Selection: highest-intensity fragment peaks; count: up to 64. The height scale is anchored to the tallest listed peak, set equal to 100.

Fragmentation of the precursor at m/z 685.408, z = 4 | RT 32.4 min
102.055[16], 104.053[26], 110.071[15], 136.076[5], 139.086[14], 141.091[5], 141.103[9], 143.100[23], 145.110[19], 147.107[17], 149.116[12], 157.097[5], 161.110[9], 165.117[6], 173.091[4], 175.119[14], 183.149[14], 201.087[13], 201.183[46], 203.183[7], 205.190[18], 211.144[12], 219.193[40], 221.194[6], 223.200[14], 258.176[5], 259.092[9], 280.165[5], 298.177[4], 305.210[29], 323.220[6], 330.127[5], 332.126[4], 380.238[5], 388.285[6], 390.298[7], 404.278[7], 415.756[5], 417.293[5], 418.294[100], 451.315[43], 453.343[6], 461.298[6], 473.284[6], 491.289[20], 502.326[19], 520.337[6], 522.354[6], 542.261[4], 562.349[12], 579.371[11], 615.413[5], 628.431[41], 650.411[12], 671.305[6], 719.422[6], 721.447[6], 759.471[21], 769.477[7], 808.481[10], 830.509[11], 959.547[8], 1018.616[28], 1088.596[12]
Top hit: (+304.21)-LPLMAEEISK(+304.21)PLSAAQK(+304.21) (firm)
Modifications: an iTRAQ 8-plex tag on the N-terminus, an iTRAQ 8-plex tag on K10 and an iTRAQ 8-plex tag on K17; Theoretical neutral mass: 2737.6180 Da; Explained intensity: 57%; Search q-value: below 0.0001; From protein: Flotillin (A0A3Q1EK34); Location: 361-377; Protein's organism: Acanthochromis polyacanthus; Measured neutral mass: 2737.603 Da
Peak labels:
Imm-E	102.06
Imm-M	104.05
internal AE-CO	173.09
internal PL-CO	183.15
internal AE	201.09
internal PL	211.14
internal EE	259.09
internal PLS-H2O	280.17
internal PLS	298.18
intact tag	305.21
internal AEE	330.13
internal MAE	332.13
a_1	390.30
b_1	418.29
y_1	451.32
internal SK(+304.21)-H2O	502.33
internal SK(+304.21)	520.34
internal PLMAE	542.26
y_2-NH3	562.35
y_2	579.37
b_3	628.43
y_3	650.41
internal PLMAEE	671.31
y_4	721.45
b_4	759.47
y_9 2+	769.48
y_5	808.48
b_5	830.51
b_6	959.55
y_7	1018.62
b_7	1088.60

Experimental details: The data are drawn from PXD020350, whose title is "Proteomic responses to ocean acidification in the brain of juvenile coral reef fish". Material from Acanthochromis polyacanthus was analysed. Sample details: material: whole brain; time: juvenile, 5 weeks old; extract: protein, tryptic peptides, SCX fractionated; mixed channels: control and elevated CO2 (short-term, long-term, inter-generational) for sensitive and tolerant parental phenotypes. The peptides result from digestion with trypsin. Analysis was carried out on Q Exactive HF.